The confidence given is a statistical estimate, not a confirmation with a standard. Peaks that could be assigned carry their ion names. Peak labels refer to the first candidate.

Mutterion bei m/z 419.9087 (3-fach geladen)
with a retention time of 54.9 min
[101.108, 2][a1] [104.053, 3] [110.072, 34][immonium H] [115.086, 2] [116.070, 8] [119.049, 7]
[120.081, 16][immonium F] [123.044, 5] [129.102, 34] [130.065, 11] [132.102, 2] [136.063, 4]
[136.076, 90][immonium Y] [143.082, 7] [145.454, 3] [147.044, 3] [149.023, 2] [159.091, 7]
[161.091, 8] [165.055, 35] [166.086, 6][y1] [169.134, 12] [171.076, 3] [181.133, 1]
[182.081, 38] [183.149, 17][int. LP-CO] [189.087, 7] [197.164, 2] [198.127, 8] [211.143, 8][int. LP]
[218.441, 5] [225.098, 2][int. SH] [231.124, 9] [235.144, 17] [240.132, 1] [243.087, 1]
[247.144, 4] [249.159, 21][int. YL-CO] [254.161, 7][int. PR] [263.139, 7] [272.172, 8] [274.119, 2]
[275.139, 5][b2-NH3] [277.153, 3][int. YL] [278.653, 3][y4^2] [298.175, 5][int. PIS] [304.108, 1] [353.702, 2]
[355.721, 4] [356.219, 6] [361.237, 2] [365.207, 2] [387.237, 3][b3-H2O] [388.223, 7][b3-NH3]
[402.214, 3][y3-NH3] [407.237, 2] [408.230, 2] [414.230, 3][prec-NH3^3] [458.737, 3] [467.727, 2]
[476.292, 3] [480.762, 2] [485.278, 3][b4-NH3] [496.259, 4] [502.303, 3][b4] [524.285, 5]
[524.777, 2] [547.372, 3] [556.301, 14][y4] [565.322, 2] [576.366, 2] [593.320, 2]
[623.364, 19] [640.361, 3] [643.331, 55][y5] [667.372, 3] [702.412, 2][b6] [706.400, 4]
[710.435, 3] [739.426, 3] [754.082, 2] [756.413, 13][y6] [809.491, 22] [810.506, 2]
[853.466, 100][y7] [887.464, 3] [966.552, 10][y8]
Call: KYLPISHPRF
Est. probability: 0.98
Modifications: none | Calculated monoisotopic mass: 1256.7030 Da | Explained intensity: 54% | Bond coverage: 6 of 9 | Precursor neutral mass: 1256.704 Da | Residues whose order the peaks leave open: K1-Y2, H7-R9

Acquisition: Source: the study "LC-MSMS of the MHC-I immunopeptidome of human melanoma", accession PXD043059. Source species: Homo sapiens. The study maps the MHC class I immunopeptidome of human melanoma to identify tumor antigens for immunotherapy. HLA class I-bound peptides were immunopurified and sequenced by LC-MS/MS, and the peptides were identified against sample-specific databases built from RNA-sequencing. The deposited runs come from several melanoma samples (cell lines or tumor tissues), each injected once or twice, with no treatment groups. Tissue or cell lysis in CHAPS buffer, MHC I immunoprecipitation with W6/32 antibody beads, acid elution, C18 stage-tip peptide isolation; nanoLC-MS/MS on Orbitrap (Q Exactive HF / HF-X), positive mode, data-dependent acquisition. Recorded for this sample: extract: MHC class I immunoprecipitated peptides. No protease step here; the peptides were measured undigested.